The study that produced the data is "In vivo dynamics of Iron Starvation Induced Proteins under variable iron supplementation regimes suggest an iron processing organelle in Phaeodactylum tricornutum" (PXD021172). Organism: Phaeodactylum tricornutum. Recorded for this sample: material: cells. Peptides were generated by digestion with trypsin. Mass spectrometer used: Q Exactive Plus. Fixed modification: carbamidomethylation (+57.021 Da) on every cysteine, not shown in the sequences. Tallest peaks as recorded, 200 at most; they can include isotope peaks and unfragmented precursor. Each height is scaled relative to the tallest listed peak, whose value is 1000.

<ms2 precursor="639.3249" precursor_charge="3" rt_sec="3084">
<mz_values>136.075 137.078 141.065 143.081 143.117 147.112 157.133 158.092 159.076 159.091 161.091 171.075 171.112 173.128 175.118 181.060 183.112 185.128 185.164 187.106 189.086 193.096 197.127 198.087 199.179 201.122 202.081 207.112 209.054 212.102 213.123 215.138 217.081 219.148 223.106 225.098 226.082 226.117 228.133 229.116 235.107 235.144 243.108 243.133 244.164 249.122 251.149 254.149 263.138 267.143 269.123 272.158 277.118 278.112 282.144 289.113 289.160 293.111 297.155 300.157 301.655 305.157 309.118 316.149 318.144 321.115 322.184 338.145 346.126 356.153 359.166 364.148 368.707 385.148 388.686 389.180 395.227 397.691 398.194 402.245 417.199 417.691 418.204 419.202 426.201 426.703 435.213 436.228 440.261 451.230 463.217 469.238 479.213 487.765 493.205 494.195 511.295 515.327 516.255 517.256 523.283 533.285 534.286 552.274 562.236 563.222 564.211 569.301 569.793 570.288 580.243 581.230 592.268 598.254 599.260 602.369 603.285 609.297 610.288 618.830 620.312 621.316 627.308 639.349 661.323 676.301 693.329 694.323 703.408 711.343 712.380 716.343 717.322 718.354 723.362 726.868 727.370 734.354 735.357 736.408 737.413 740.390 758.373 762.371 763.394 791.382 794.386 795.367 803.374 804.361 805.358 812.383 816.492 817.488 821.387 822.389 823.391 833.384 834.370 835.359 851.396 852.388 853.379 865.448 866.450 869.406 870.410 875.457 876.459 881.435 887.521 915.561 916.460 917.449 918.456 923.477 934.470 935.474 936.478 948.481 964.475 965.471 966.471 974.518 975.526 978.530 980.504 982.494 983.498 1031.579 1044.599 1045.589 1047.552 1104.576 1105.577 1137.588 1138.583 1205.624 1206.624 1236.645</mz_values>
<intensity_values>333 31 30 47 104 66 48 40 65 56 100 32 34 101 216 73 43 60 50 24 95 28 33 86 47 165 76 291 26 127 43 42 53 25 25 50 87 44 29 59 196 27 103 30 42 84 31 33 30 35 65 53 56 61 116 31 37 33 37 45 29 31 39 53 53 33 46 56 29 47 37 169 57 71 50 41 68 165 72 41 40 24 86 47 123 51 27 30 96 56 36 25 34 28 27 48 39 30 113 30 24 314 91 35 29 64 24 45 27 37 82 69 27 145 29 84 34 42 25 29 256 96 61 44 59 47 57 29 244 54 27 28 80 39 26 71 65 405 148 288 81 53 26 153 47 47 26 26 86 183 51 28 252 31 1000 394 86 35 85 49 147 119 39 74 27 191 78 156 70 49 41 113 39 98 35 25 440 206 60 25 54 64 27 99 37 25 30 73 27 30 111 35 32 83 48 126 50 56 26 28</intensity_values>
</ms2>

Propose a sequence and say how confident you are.
QNPNGSITGIISNSPNFR (prob. 0.99)

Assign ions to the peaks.
* 141.065 = int. TG-H2O
* 143.117 = int. GI-CO
* 158.092 = y1-NH3
* 159.076 = int. TG
* 171.112 = int. GI
* 173.128 = int. SI-CO
* 175.118 = y1
* 183.112 = int. SI-H2O
* 197.127 = int. IT-H2O
* 201.122 = int. SI
* 202.081 = int. SN
* 212.102 = int. NP
* 215.138 = int. IT
* 225.098 = b2-H2O
* 226.082 = b2-NH3
* 243.108 = b2
* 254.149 = int. ITG-H2O
* 267.143 = y4++
* 269.123 = int. PNG
* 272.158 = int. ITG
* 289.113 = int. SNS
* 301.655 = y5-H2O++
* 305.157 = y2-NH3
* 322.184 = y2
* 356.153 = int. PNGS
* 359.166 = y6-NH3++
* 419.202 = y3-NH3
* 436.228 = y3
* 469.238 = int. PNGSI
* 494.195 = b5-NH3
* 516.255 = y4-NH3
* 517.256 = y4-NH3 isotope
* 533.285 = y4
* 534.286 = y4 isotope
* 570.288 = int. PNGSIT
* 580.243 = b6-H2O
* 581.230 = b6-NH3
* 598.254 = b6
* 599.260 = b6 isotope
* 603.285 = y5-NH3
* 620.312 = y5
* 621.316 = y5 isotope
* 693.329 = b7-H2O
* 711.343 = b7
* 716.343 = y6-H2O
* 717.322 = y6-NH3
* 734.354 = y6
* 735.357 = y6 isotope
* 795.367 = b8-NH3
* 803.374 = y7-H2O
* 804.361 = y7-NH3
* 805.358 = y7-NH3 isotope
* 812.383 = b8
* 821.387 = y7
* 822.389 = y7 isotope
* 823.391 = y7 2nd isotope
* 851.396 = b9-H2O
* 852.388 = b9-NH3
* 869.406 = b9
* 870.410 = b9 isotope
* 916.460 = y8-H2O
* 917.449 = y8-NH3
* 918.456 = y8-NH3 isotope
* 934.470 = y8
* 935.474 = y8 isotope
* 936.478 = y8 2nd isotope
* 964.475 = b10-H2O
* 965.471 = b10-NH3
* 966.471 = b10-NH3 isotope
* 982.494 = b10
* 983.498 = b10 isotope
* 1047.552 = y9
* 1104.576 = y10
* 1105.577 = y10 isotope
* 1205.624 = y11
* 1206.624 = y11 isotope
Probable second peptide in the scan: AYEVLTSIVQR, charge 2, m/z 639.86; its peaks: b2 235.107, b3 364.148, y3 402.245, b4 463.217, y4 515.327, y6 703.408, y7 816.492, y8 915.561, y9 1044.599